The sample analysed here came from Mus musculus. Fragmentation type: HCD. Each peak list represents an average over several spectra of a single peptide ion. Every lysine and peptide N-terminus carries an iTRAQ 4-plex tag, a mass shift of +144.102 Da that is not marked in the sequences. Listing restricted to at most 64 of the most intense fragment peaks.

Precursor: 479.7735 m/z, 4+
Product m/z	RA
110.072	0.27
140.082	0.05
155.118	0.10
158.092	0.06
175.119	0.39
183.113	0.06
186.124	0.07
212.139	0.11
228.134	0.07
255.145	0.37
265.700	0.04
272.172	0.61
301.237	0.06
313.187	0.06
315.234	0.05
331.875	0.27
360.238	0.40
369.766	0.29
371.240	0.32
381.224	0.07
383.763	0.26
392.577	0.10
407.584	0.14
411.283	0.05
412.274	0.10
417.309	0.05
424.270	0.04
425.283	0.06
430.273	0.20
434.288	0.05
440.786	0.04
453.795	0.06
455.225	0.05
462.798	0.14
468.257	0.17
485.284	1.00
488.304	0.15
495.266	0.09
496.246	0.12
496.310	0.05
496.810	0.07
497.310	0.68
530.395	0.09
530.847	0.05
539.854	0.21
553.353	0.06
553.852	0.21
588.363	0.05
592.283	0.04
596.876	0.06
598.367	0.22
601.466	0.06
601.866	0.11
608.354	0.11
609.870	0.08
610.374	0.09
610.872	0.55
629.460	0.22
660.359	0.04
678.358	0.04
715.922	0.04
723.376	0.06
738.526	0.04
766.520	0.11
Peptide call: KLVHTGS(ph)LNINVPR
Match confidence: 0.75
Could also be: KLVHT(ph)GSLNINVPR 0.25
Positional isomers that this scan does not fully resolve.
From protein: 3',5'-cyclic-AMP phosphodiesterase 4A (Pde4a, O89084); Protein positions: 327-340
Ions assigned for the first candidate:
- 175.119: y1
- 272.172: y2
- 371.240: y3
- 186.124: y3(2+)
- 485.284: y4
- 598.367: y5
- 417.309: b1
- 530.395: b2
- 265.700: b2(2+)
- 629.460: b3
- 315.234: b3(2+)
- 766.520: b4
- 383.763: b4(2+)
- 434.288: b5(2+)
- 462.798: b6(2+)
- 158.092: y1-NH3
- 255.145: y2-NH3
- 468.257: y4-NH3
- 425.283: b5-H2O(2+)
- 453.795: b6-H2O(2+)
- 497.310: b7-H3PO4(2+)
- 553.852: b8-H3PO4(2+)
- 610.872: b9-H3PO4(2+)
- 601.466: a3
- 738.526: a4
- 228.134: int. LN
- 110.072: imm. H